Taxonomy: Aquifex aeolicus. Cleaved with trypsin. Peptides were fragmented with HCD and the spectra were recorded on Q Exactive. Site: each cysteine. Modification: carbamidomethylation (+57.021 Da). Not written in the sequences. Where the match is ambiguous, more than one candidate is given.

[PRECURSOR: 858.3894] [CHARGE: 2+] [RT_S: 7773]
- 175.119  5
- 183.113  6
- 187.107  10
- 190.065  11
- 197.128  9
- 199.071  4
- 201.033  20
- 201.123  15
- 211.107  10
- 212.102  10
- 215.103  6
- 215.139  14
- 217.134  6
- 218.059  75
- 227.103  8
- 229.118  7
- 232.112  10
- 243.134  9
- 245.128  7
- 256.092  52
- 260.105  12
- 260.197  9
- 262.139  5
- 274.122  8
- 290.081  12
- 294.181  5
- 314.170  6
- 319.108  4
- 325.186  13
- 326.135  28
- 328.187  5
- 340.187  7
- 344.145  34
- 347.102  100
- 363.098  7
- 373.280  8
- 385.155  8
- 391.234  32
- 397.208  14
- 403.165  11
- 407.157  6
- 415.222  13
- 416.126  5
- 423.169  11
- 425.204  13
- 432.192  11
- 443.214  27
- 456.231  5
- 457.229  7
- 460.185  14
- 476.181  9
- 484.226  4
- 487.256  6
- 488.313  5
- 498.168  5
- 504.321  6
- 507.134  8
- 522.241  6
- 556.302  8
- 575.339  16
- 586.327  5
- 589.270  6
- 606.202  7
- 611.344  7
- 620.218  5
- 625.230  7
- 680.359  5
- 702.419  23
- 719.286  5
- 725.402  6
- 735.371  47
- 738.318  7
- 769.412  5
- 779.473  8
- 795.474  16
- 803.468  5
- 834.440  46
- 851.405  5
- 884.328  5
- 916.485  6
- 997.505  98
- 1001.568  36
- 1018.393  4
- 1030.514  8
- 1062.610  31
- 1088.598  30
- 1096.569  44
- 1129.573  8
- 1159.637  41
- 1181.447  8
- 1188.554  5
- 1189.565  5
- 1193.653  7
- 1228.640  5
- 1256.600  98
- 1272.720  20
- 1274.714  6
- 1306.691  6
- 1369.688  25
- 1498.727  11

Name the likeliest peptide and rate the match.
GCEICVYVCSDLLK
Estimated probability: 0.99
Other candidates: none

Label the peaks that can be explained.
a2 190.065, DL-CO internal 201.123, EI-CO internal 215.139, b2 218.059, DL internal 229.118, CV-CO internal 232.112, EI internal 243.134, CV internal 260.105, y2 260.197, IC internal 274.122, CE internal 290.081, a3 319.108, b3 347.102, CSD internal 363.098, y3 373.280, CEI-H2O internal 385.155, CEI internal 403.165, CVY internal 423.169, a4 432.192, b4 460.185, CSDL internal 476.181, y4 488.313, CVYV internal 522.241, y5 575.339, b5 620.218, b6 719.286, y6 735.371, y7 834.440, y8 997.505, y9 1096.569, y10 1256.600, y11 1369.688, y12 1498.727
Likely co-fragmented peptide: FPLEVVNSPEEVIDK (2+), giving b2 245.128, y2 262.139, b4 487.256, b5 586.327, y10 1129.573, y11 1228.640